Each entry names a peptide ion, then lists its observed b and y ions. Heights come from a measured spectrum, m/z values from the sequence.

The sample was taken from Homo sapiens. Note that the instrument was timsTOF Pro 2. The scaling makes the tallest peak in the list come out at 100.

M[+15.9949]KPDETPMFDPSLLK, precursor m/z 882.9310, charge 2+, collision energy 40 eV
260.197 46 y2
276.138 31 b2
373.190 37 b3
373.281 22 y3
460.313 41 y4
488.217 48 b4
557.366 98 y5
617.260 11 b5
672.393 67 y6
718.308 100 b6
815.360 22 b7
819.461 38 y7
946.401 31 b8
950.502 10 y8
1047.554 18 y9
1093.469 8 b9
1148.602 21 y10
1208.496 10 b10
1277.645 8 y11
1392.581 32 b12
1489.724 17 y13

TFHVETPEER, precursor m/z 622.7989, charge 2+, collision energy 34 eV
304.162 15 y2
386.182 100 b3
485.251 27 b4
530.257 36 y4
614.293 27 b5
631.305 16 y5
715.341 16 b6
760.347 83 y6
859.416 90 y7
941.436 39 b8
996.474 8 y8

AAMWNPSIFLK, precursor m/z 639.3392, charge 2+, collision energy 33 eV
260.197 28 y2
274.122 61 b3
407.265 47 y3
460.201 37 b4
520.349 68 y4
574.244 12 b5
607.381 39 y5
704.434 100 y6
818.477 79 y7
871.413 28 b8
1004.556 23 y8
1135.597 30 y9